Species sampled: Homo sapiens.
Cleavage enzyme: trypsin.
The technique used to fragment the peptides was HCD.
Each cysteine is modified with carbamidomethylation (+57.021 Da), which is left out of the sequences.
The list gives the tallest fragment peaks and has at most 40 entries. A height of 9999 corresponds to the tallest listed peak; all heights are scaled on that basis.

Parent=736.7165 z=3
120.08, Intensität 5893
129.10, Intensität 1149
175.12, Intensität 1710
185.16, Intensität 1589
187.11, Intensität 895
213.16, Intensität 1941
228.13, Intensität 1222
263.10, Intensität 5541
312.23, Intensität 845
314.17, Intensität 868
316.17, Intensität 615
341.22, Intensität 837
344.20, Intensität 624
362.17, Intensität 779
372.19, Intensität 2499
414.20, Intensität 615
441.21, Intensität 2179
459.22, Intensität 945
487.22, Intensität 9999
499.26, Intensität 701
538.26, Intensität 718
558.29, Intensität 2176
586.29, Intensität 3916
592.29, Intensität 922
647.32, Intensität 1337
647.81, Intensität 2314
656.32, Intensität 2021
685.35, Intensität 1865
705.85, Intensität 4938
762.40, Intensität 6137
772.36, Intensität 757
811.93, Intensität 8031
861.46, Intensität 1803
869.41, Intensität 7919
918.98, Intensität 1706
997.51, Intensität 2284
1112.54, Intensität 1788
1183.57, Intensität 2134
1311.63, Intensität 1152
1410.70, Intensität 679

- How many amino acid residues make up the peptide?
  Residue count: 19.

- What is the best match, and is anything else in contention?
  (-17.03)-QLFDVVIVQADKPSFFTDR 99%

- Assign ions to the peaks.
  120.08 is imm F | 175.12 is y1 | 185.16 is internal VI-28 | 213.16 is internal VI | 228.13 is internal VQ | 263.10 is internal FD | 312.23 is internal VVI | 314.17 is internal DVV | 341.22 is internal IVQ | 344.20 is a3 | 362.17 is internal FDV | 372.19 is b3 | 414.20 is internal VQAD | 459.22 is a4 | 487.22 is b4 | 499.26 is y8^2 | 538.26 is y4 | 558.29 is a5 | 586.29 is b5 | 592.29 is y10^2 | 647.32 is y11-18^2 | 647.81 is y11-17^2 | 656.32 is y11^2 | 685.35 is b6 | 705.85 is y12^2 | 772.36 is y6 | 811.93 is y14^2 | 861.46 is y15^2 | 869.41 is y7 | 918.98 is y16^2 | 997.51 is y8 | 1112.54 is y9 | 1183.57 is y10 | 1311.63 is y11 | 1410.70 is y12

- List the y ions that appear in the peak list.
  y1, y4, y6, y7, y8, y9, y10, y11, y12, y14, y15 and y16.

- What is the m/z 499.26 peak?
  Identity of m/z 499.26: y8^2 - the last 8 residues (KPSFFTDR), charge 2+.

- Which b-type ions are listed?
  b3, b4, b5 and b6.

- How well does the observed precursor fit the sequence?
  +0.6 ppm, based on a calculated m/z of 736.7160.